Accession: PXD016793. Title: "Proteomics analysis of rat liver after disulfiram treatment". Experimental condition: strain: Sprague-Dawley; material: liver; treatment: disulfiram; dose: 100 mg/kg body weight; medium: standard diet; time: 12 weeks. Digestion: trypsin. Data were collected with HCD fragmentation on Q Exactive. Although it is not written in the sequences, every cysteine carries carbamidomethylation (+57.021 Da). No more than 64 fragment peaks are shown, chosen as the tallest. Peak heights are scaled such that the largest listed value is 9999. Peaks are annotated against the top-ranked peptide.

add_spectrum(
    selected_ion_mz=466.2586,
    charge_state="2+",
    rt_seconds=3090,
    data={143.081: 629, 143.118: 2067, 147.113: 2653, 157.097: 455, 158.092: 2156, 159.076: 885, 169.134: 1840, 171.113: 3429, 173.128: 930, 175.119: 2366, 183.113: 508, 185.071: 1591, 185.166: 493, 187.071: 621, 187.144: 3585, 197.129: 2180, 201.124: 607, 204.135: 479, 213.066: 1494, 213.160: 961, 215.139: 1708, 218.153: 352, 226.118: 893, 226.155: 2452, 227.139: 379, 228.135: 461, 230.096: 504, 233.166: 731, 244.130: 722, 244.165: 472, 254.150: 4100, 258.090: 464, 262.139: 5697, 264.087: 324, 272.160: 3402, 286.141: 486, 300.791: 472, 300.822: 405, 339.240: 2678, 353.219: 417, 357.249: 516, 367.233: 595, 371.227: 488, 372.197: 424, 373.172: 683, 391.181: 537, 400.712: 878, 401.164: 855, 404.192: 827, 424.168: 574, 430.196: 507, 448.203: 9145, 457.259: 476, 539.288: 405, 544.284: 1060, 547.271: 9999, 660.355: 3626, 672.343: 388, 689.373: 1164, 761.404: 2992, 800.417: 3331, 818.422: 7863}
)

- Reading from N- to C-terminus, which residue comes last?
  Lysine, K.

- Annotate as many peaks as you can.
  y5 547.271; y4 448.203; y8 818.422; y2 262.139; b3-H2O 254.150; y6 660.355; int TL-CO 187.144; b2 171.113; b3 272.160; y8-H2O 800.417; y7 761.404; y1 147.113; int TL-H2O 197.129; a2 143.118; int TL 215.139; int LV 213.160; int GT 159.076; y8-H2O++ 400.712; int VGED 401.164; y2-H2O 244.130; y3-H2O 373.172; int GE 187.071; b4-H2O 367.233; y3 391.181; y4-H2O 430.196; int LV-CO 185.166; int GTLV 371.227; int VGE 286.141; a3 244.165; int VG 157.097; y7-H2O++ 372.197

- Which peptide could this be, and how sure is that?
  LGTLVGEDK
How sure: 0.99

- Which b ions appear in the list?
  b2 and b3.

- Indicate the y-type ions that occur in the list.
  y1, y2, y3, y4, y5, y6, y7 and y8.

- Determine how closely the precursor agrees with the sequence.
  The mass error is +0.5 ppm, as the calculated m/z is 466.2584.